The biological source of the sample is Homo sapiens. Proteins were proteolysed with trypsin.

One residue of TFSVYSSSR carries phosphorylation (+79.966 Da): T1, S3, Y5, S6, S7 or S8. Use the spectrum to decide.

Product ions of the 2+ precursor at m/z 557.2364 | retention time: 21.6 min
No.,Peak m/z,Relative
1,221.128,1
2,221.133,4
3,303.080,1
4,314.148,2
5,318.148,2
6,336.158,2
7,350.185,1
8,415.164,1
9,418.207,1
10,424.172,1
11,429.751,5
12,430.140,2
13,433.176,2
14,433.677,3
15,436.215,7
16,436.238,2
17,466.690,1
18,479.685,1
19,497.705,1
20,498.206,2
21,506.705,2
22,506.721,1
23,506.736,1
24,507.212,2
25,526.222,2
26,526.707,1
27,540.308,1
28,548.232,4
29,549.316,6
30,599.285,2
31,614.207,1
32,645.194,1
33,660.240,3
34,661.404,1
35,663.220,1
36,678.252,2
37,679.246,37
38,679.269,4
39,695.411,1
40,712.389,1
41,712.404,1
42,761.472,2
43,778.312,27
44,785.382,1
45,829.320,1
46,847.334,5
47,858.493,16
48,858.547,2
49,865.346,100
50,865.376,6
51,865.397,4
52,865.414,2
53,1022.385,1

Answer: Y5 (TFSVY[+79.9663]SSSR). The ion evidence from y4 at 436.215 and b5 at 678.252 matches a modified Y5 and not a modification on S6. Compatible with b3 at 336.158, y5 at 679.246 and y6 at 778.312: Y5. Not compatible: S3. Looking at y4 at 436.215 and b5 at 678.252, the match is with Y5, not with S7.

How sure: confident
Fragment annotation:
  436.215 y4
  679.246 y5
  778.312 y6
  865.346 y7
  433.176 y7(2+)
  506.705 y8(2+)
  336.158 b3
  678.252 b5
  418.207 y4-H2O
  847.334 y7-H2O
  424.172 y7-H2O(2+)
  497.705 y8-H2O(2+)
  318.148 b3-H2O
  660.240 b5-H2O
  221.128 a2
  548.232 precursor-H2O(2+)
  430.140 internal SVY[+79.9663]